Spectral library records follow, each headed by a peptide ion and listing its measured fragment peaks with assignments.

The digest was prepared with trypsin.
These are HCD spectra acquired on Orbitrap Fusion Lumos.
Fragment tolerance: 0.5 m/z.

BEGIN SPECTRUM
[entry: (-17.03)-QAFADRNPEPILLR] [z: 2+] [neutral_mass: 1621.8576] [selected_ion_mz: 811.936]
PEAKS
157.1 Th, 2 "y1-H2O" / 158.1 Th, 3 "y1-NH3"
173.2 Th, 3 / 175.2 Th, 30 "y1"
183.2 Th, 4 "b2" / 199.2 Th, 3
211.2 Th, 3 / 212.2 Th, 4
227.2 Th, 4 / 240.2 Th, 4
258.2 Th, 3 / 271.3 Th, 8 "y2-NH3"
283.2 Th, 5 / 288.2 Th, 5 "y2"
302.2 Th, 3 "a3" / 324.3 Th, 6
326.3 Th, 4 / 330.2 Th, 9 "b3"
334.2 Th, 3 / 341.3 Th, 3
369.3 Th, 3 / 382.3 Th, 4
384.4 Th, 7 / 401.3 Th, 10 "b4 or y3"
402.2 Th, 2 / 437.3 Th, 2
440.3 Th, 3 / 473.4 Th, 3
476.4 Th, 2 / 489.3 Th, 2
493.1 Th, 3 / 495.4 Th, 3
497.4 Th, 3 "y4-NH3" / 498.4 Th, 4 "b5-H2O"
507.0 Th, 8 "b9(2+)" / 516.3 Th, 4 "b5"
545.7 Th, 4 / 546.5 Th, 3
550.4 Th, 2 / 554.7 Th, 100 "y9(2+)"
556.0 Th, 3 / 594.6 Th, 7
603.5 Th, 4 / 611.6 Th, 52 "y5"
612.5 Th, 18 "y5+i" / 672.3 Th, 14 "b6"
673.4 Th, 4 "b6+i" / 689.5 Th, 4
690.4 Th, 2 / 721.1 Th, 4
724.5 Th, 2 / 740.6 Th, 3 "y6"
758.4 Th, 7 "a7" / 759.4 Th, 3
769.5 Th, 6 "b7-NH3" / 786.4 Th, 21 "b7"
787.5 Th, 7 "b7+i" / 790.9 Th, 3
791.5 Th, 5 / 795.4 Th, 4
803.2 Th, 14 "parent-H2O(2+)" / 803.9 Th, 11
814.2 Th, 5 / 820.6 Th, 4 "y7-NH3"
837.6 Th, 48 "y7" / 838.6 Th, 16 "y7+i"
894.5 Th, 3 / 934.6 Th, 7 "y8-NH3"
951.7 Th, 25 "y8" / 952.6 Th, 11 "y8+i"
962.6 Th, 2 / 984.5 Th, 10
985.5 Th, 3 / 1012.5 Th, 63 "b9"
1013.5 Th, 27 "b9+i" / 1077.7 Th, 9
1078.6 Th, 4 / 1090.7 Th, 4 "y9-NH3"
1091.7 Th, 2 / 1164.6 Th, 4
1165.7 Th, 4 / 1194.6 Th, 10 "a11"
1195.7 Th, 4 / 1205.7 Th, 7
1206.7 Th, 3 / 1222.7 Th, 23 "b11"
1223.6 Th, 10 "b11+i" / 1265.7 Th, 6
1266.7 Th, 3 / 1276.7 Th, 3 "y11-NH3"
1307.7 Th, 5 "a12" / 1308.7 Th, 3
1335.8 Th, 16 "b12" / 1336.7 Th, 10 "b12+i"
1420.9 Th, 17 "a13" / 1421.8 Th, 9
1448.8 Th, 24 "b13" / 1449.8 Th, 15 "b13+i"
1466.9 Th, 5 / 1467.8 Th, 4
END SPECTRUM
Estimated confidence: 99%

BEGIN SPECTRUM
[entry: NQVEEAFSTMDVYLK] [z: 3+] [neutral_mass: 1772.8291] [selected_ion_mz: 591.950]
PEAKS
185.1 Th, 9 / 186.1 Th, 9
201.1 Th, 14 / 226.1 Th, 16 "b2-NH3"
229.1 Th, 19 / 232.1 Th, 14
242.1 Th, 19 / 243.1 Th, 68 "b2"
259.1 Th, 27 / 260.2 Th, 27 "y2"
263.1 Th, 9 / 312.2 Th, 12
325.2 Th, 10 "b3-NH3" / 330.2 Th, 21
331.2 Th, 14 / 332.3 Th, 9
342.2 Th, 33 "b3" / 343.1 Th, 9
346.2 Th, 12 / 348.1 Th, 9
355.1 Th, 14 / 358.2 Th, 16
370.2 Th, 69 / 371.2 Th, 35
372.1 Th, 11 / 378.2 Th, 15
417.2 Th, 9 / 423.3 Th, 33 "y3"
424.2 Th, 19 / 425.2 Th, 12
429.2 Th, 13 / 435.3 Th, 14 "y7(2+)"
441.2 Th, 22 / 442.3 Th, 12
444.4 Th, 22 / 445.3 Th, 13
449.2 Th, 8 / 450.3 Th, 14
452.3 Th, 17 / 453.2 Th, 12
460.6 Th, 11 / 461.4 Th, 13
462.3 Th, 9 / 469.3 Th, 48
470.2 Th, 31 / 471.3 Th, 23
472.2 Th, 9 / 481.2 Th, 9
522.3 Th, 29 "y4" / 523.3 Th, 14 "y4+i"
534.3 Th, 8 / 542.4 Th, 8
543.3 Th, 12 / 557.4 Th, 12
565.3 Th, 11 / 566.2 Th, 9
568.4 Th, 14 / 569.3 Th, 10
572.3 Th, 9 "a5" / 574.3 Th, 10
583.3 Th, 15 "b5-NH3" / 600.3 Th, 37 "b5"
601.3 Th, 15 "b5+i" / 614.4 Th, 83
615.4 Th, 84 / 616.4 Th, 26
625.4 Th, 19 / 626.3 Th, 18
627.4 Th, 9 / 637.4 Th, 79 "y5"
638.3 Th, 31 "y5+i" / 643.3 Th, 9 "a6 or y11-H2O(2+)"
653.4 Th, 10 / 654.3 Th, 20 "b6-NH3"
655.3 Th, 9 "b6-NH3+i" / 671.3 Th, 55 "b6"
672.3 Th, 19 "b6+i" / 713.5 Th, 62
714.5 Th, 100 / 715.5 Th, 28
768.4 Th, 70 "y6" / 769.4 Th, 31 "y6+i"
770.4 Th, 12 / 812.6 Th, 18
813.6 Th, 40 / 814.5 Th, 12
818.4 Th, 12 "b7" / 869.5 Th, 62 "y7"
870.5 Th, 33 "y7+i" / 871.5 Th, 13
903.5 Th, 21 / 904.5 Th, 10
920.6 Th, 49 / 921.5 Th, 25
922.4 Th, 11 / 956.5 Th, 75 "y8"
957.5 Th, 40 "y8+i" / 958.4 Th, 19
1067.5 Th, 10 / 1103.6 Th, 12 "y9"
END SPECTRUM
Estimated confidence: 99%

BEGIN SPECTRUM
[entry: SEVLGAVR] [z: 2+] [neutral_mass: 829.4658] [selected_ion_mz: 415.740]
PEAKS
154.0 Th, 5 / 159.1 Th, 5
169.1 Th, 17 / 171.1 Th, 32
173.1 Th, 8 / 175.2 Th, 27 "y1"
181.1 Th, 12 / 183.1 Th, 7
185.2 Th, 19 / 186.1 Th, 67
187.2 Th, 10 / 189.1 Th, 46 "a2"
197.2 Th, 5 / 199.2 Th, 13 "b2-H2O"
201.2 Th, 16 / 202.1 Th, 5
212.1 Th, 5 / 213.1 Th, 8
215.2 Th, 11 / 216.2 Th, 9
217.1 Th, 82 "b2" / 218.1 Th, 9
228.1 Th, 8 / 229.2 Th, 7
230.2 Th, 6 / 231.2 Th, 31
234.4 Th, 5 / 240.1 Th, 8
241.1 Th, 10 / 242.2 Th, 8
244.2 Th, 8 / 245.2 Th, 6
246.2 Th, 14 / 251.1 Th, 5
254.1 Th, 5 / 255.2 Th, 7
256.2 Th, 5 / 257.2 Th, 9 "y2-NH3"
258.2 Th, 7 / 259.1 Th, 10
260.1 Th, 5 / 265.1 Th, 8
266.1 Th, 5 / 268.2 Th, 5
270.2 Th, 9 / 271.2 Th, 7
272.2 Th, 11 / 274.2 Th, 6 "y2"
284.3 Th, 6 / 285.2 Th, 16
288.2 Th, 5 "a3" / 298.3 Th, 6 "b3-H2O"
302.2 Th, 7 / 303.2 Th, 14
313.3 Th, 8 / 315.5 Th, 6
316.2 Th, 23 "b3" / 317.2 Th, 5
327.1 Th, 6 / 328.3 Th, 6
341.2 Th, 8 / 344.2 Th, 6
345.1 Th, 46 "y3" / 346.1 Th, 13
347.3 Th, 6 / 359.3 Th, 5
371.3 Th, 5 / 377.4 Th, 13
381.2 Th, 8 / 385.3 Th, 10 "y4-NH3"
397.3 Th, 6 / 398.2 Th, 12
399.2 Th, 9 / 402.3 Th, 83 "y4"
403.3 Th, 20 "y4+i" / 407.4 Th, 6
460.3 Th, 7 / 468.3 Th, 30
469.3 Th, 8 / 498.3 Th, 7 "y5-NH3"
501.4 Th, 6 / 502.3 Th, 6
515.4 Th, 100 "y5" / 516.4 Th, 28 "y5+i"
532.6 Th, 5 / 555.3 Th, 5
589.4 Th, 7 / 601.3 Th, 5
602.3 Th, 8 / 603.3 Th, 8
614.5 Th, 88 "y6" / 615.4 Th, 31 "y6+i"
630.2 Th, 5 / 631.4 Th, 18
632.3 Th, 7 / 731.5 Th, 5
732.4 Th, 19 / 733.5 Th, 6
743.5 Th, 6 "y7" / 753.5 Th, 6
END SPECTRUM
Estimated confidence: 99%

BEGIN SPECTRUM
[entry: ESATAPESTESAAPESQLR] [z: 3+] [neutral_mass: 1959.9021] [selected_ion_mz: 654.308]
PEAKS
175.1 Th, 9 "y1" / 185.2 Th, 5
193.2 Th, 5 / 199.2 Th, 7
244.2 Th, 10 / 267.1 Th, 9
292.1 Th, 6 / 300.2 Th, 6
302.1 Th, 5 / 303.2 Th, 5
314.2 Th, 7 / 353.2 Th, 13
365.3 Th, 34 "y6(2+)" / 371.2 Th, 10 "b4-H2O"
372.2 Th, 5 / 397.2 Th, 6
400.5 Th, 7 / 415.0 Th, 6
424.2 Th, 15 / 425.2 Th, 5
442.3 Th, 16 "b5-H2O" / 443.4 Th, 5 "b5-H2O+i"
459.2 Th, 4 / 460.3 Th, 9 "b5"
486.3 Th, 5 "y4-NH3" / 500.3 Th, 5
503.4 Th, 13 "y4" / 511.0 Th, 5
526.2 Th, 6 / 527.5 Th, 5
537.1 Th, 7 / 544.3 Th, 9 "y10(2+)"
557.4 Th, 6 "b6" / 561.2 Th, 5
570.5 Th, 5 / 597.3 Th, 6
600.4 Th, 7 / 601.5 Th, 16
602.5 Th, 5 / 604.4 Th, 5
608.2 Th, 5 / 610.2 Th, 5
611.4 Th, 8 / 613.4 Th, 9
614.5 Th, 11 / 616.4 Th, 6
621.5 Th, 10 / 623.5 Th, 6
624.4 Th, 6 / 627.3 Th, 5
631.3 Th, 9 / 632.4 Th, 13 "y5"
634.4 Th, 6 / 635.6 Th, 9
636.4 Th, 12 / 637.4 Th, 7
639.5 Th, 5 / 645.0 Th, 12
645.9 Th, 7 / 648.2 Th, 6
684.3 Th, 6 / 685.3 Th, 5
686.5 Th, 6 / 702.4 Th, 5
712.6 Th, 6 / 729.4 Th, 100 "y6"
730.4 Th, 34 "y6+i" / 733.6 Th, 4
737.4 Th, 5 / 742.1 Th, 5
751.6 Th, 7 / 753.4 Th, 6
755.4 Th, 6 "b8-H2O" / 773.4 Th, 9 "b8"
781.9 Th, 10 / 790.5 Th, 7
791.6 Th, 5 / 800.4 Th, 30 "y7"
801.4 Th, 9 "y7+i" / 865.5 Th, 7
871.4 Th, 12 "y8" / 872.6 Th, 5 "y8+i"
882.3 Th, 6 / 889.2 Th, 5
899.4 Th, 5 / 900.9 Th, 8
902.4 Th, 5 / 907.5 Th, 5
957.5 Th, 6 / 958.6 Th, 17 "y9"
959.5 Th, 10 "y9+i" / 988.6 Th, 11
989.7 Th, 6 / 1039.5 Th, 5
1040.4 Th, 13 / 1041.5 Th, 4
1047.6 Th, 6 / 1072.5 Th, 6 "b11-H2O"
1087.6 Th, 10 "y10" / 1096.5 Th, 5
END SPECTRUM
Estimated confidence: 99%

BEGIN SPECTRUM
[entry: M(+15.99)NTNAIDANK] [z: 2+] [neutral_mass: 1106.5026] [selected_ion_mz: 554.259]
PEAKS
175.1 Th, 14 / 198.1 Th, 15
199.2 Th, 16 / 207.1 Th, 11
217.1 Th, 31 / 226.2 Th, 17
235.2 Th, 13 / 244.2 Th, 18 "y2-NH3 or b2-H2O"
245.1 Th, 20 "b2-NH3" / 261.2 Th, 28 "y2"
262.2 Th, 55 "b2" / 263.1 Th, 15
284.1 Th, 11 / 290.2 Th, 23
297.2 Th, 10 / 298.2 Th, 11
299.2 Th, 14 / 311.2 Th, 12
328.1 Th, 11 / 332.3 Th, 38 "y3"
363.2 Th, 20 "b3" / 398.2 Th, 14
405.3 Th, 21 / 408.2 Th, 13
411.3 Th, 11 / 414.4 Th, 10
415.2 Th, 10 / 422.3 Th, 12
423.4 Th, 11 / 426.3 Th, 11
430.3 Th, 11 "y4-NH3" / 439.2 Th, 11
440.3 Th, 16 / 444.3 Th, 22
447.1 Th, 100 "y4" / 448.0 Th, 18 "y4+i"
450.2 Th, 14 / 454.4 Th, 13
460.3 Th, 11 / 461.4 Th, 33
467.3 Th, 12 / 468.4 Th, 10
471.1 Th, 13 / 477.3 Th, 11 "b4"
480.4 Th, 17 / 481.4 Th, 12
482.6 Th, 11 / 485.4 Th, 14
490.5 Th, 12 / 491.4 Th, 17
492.5 Th, 12 / 494.3 Th, 16
496.1 Th, 15 / 497.1 Th, 18
498.3 Th, 10 / 505.1 Th, 32
506.0 Th, 16 / 507.2 Th, 18
508.4 Th, 10 / 513.6 Th, 58
514.4 Th, 35 / 517.4 Th, 12
518.4 Th, 17 / 519.4 Th, 13
522.5 Th, 41 / 523.6 Th, 11
530.3 Th, 15 / 531.3 Th, 16
532.4 Th, 13 / 536.4 Th, 72
537.4 Th, 33 / 539.4 Th, 11
544.7 Th, 12 / 545.6 Th, 70 "parent-H2O(2+)"
546.4 Th, 27 / 548.3 Th, 20 "b5"
560.3 Th, 42 "y5" / 561.3 Th, 17 "y5+i"
593.6 Th, 14 / 615.5 Th, 13
629.5 Th, 14 / 631.4 Th, 44 "y6"
632.4 Th, 25 / 658.4 Th, 19
700.4 Th, 16 / 706.2 Th, 12
728.5 Th, 11 / 745.4 Th, 58 "y7"
746.4 Th, 28 "y7+i" / 760.4 Th, 17
828.5 Th, 28 "y8-H2O" / 829.5 Th, 17 "y8-H2O+i"
846.5 Th, 63 "y8" / 847.5 Th, 41
907.4 Th, 11 / 943.5 Th, 11 "y9-NH3 or b9-H2O"
960.5 Th, 20 "y9" / 961.5 Th, 14 "y9+i"
970.5 Th, 11 / 971.5 Th, 13
END SPECTRUM
Estimated confidence: 99%